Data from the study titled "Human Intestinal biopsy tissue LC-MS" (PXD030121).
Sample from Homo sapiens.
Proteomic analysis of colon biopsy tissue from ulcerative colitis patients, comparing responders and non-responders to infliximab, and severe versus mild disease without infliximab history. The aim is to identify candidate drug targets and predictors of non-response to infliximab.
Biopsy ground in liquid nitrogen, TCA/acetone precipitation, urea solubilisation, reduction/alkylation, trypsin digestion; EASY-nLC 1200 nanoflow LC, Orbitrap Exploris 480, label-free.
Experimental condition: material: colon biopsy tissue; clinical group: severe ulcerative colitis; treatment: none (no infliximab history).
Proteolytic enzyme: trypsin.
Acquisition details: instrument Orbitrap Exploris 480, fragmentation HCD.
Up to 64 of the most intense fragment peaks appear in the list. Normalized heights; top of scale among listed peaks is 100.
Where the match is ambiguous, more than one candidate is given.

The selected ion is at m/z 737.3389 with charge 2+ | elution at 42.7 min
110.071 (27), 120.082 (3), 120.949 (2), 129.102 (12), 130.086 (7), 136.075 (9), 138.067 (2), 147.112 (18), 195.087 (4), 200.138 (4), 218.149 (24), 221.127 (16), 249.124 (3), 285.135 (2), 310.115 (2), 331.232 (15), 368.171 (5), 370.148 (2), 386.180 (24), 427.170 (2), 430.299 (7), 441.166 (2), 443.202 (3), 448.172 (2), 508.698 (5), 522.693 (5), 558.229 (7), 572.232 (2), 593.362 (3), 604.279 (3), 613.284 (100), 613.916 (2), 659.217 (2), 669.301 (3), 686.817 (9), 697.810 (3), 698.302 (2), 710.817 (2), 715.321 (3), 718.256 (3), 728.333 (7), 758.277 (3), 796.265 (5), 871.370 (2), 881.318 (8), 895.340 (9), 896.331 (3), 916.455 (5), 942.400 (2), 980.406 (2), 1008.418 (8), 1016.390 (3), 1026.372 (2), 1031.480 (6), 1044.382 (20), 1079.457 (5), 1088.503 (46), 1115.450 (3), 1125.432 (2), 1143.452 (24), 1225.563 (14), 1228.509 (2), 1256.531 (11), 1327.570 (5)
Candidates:
* TFHGDC[Carbamidomethyl]YYVLAK, secure
Formula: C68H96N16O19S
Mass error: -8.5 ppm
Matched intensity: 87%
Backbone bonds with an ion: 11 of 11
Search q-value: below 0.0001
Organism: Homo sapiens
Observed mass: 1472.663 Da
Cleavage: one end was not made by the enzyme
What each peak is: 147.112 = y(1), 218.149 = y(2), 331.232 = y(3), 430.299 = y(4), 593.362 = y(5), 916.455 = y(7), 1031.480 = y(8), 1088.503 = y(9), 1225.563 = y(10), 613.284 = y(10)^2+, 686.817 = y(11)^2+, 249.124 = b(2), 386.180 = b(3), 443.202 = b(4), 558.229 = b(5), 718.256 = b(6), 881.318 = b(7), 441.166 = b(7)^2+, 1044.382 = b(8), 522.693 = b(8)^2+, 1143.452 = b(9), 572.232 = b(9)^2+, 1256.531 = b(10), 1327.570 = b(11), 129.102 = y(1)-H2O, 130.086 = y(1)-NH3, 200.138 = y(2)-H2O, 604.279 = y(10)-H2O^2+, 368.171 = b(3)-H2O, 1026.372 = b(8)-H2O, 1125.432 = b(9)-H2O, 221.127 = a(2), 1016.390 = a(8), 1115.450 = a(9), 728.333 = parent-H2O^2+, 195.087 = internal HG, 285.135 = internal FH, 310.115 = internal HGD, 110.071 = H immonium, 120.082 = F immonium, 136.075 = Y immonium